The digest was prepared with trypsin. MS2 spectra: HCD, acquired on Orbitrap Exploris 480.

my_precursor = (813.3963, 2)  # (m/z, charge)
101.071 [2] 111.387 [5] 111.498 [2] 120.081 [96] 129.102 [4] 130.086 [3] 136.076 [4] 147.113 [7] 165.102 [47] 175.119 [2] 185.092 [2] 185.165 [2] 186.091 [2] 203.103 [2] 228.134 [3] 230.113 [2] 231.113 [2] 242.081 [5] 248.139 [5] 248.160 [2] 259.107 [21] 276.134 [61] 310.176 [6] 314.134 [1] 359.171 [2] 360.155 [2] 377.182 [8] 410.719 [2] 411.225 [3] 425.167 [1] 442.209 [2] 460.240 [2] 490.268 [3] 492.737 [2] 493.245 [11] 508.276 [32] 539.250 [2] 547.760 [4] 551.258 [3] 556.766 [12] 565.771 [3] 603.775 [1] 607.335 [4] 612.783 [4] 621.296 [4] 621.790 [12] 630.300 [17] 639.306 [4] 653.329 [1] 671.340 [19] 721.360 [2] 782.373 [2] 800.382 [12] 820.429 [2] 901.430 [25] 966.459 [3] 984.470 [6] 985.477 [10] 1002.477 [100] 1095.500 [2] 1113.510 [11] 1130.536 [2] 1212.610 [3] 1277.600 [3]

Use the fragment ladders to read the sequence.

A neutral mass of 1624.778 Da follows from the precursor at m/z 813.3963 with charge 2+.

Start at 19.018 (water plus a proton) and follow the y series from the C-terminus:
y1 147.113: +128.095 = K
y2 310.176: +163.063 = Y
y3 411.225: +101.049 = T
y4 508.276: +97.051 = P
y5 671.340: +163.064 = Y
y6 800.382: +129.042 = E
y7 901.430: +101.048 = T
y8 1002.477: +101.047 = T
y9 1130.536: +128.059 = Q
y10 1277.600: +147.064 = F
From the last y ion to the intact peptide (MH+): 348.19 = residues not identified by this step

The steps fix <348.19>FQTTEYPTYK, where a mass stands for residues that they leave open.

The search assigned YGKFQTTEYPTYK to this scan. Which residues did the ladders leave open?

- YGK: calculated 348.180, observed 348.19
The peptide's calculated mass is 1624.777 Da.

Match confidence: 0.99
Explained peaks: Q immonium 101.07; F immonium 120.08; y1-H2O 129.10; y1-NH3 130.09; Y immonium 136.08; y1 147.11; int TT-H2O 185.09; int TT 203.10; int QT 230.11; int FQ-CO 248.14; int FQ 276.13; y2 310.18; int FQT-H2O 359.17; int FQT 377.18; y3 411.23; y7-H2O++ 442.21; y4-H2O 490.27; y8-H2O++ 492.74; y4 508.28; y9-H2O++ 556.77; y9++ 565.77; y10-H2O++ 630.30; y10++ 639.31; y5-H2O 653.33; y5 671.34; y6-H2O 782.37; y6 800.38; y7 901.43; y8-H2O 984.47; y8 1002.48; y9-NH3 1113.51; y9 1130.54; y10 1277.60